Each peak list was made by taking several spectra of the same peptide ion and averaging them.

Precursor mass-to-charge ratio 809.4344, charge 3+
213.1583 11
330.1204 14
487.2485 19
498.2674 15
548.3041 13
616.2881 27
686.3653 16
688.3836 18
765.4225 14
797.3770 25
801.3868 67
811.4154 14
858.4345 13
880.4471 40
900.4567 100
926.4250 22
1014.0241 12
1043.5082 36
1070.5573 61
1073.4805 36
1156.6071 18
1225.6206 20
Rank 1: VLMGPPGLDYISLGLVDEEAIPK
Match confidence: fairly high, 90%
Chemical formula: C111H180N24O34S | Monoisotopic mass: 2425.2814 Da | Matched intensity: 64% | Bonds covered: 9 of 22
Matched peaks:
900.4567,y8
801.3868,y7
1070.5573,y10
880.4471,b9
1043.5082,b10
1225.6206,b12-H2O
686.3653,y6
498.2674,b5
765.4225,b8
330.1204,int(EEA)
213.1583,b2

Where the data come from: Organism of origin: Zea mays. Fragmentation method: CID.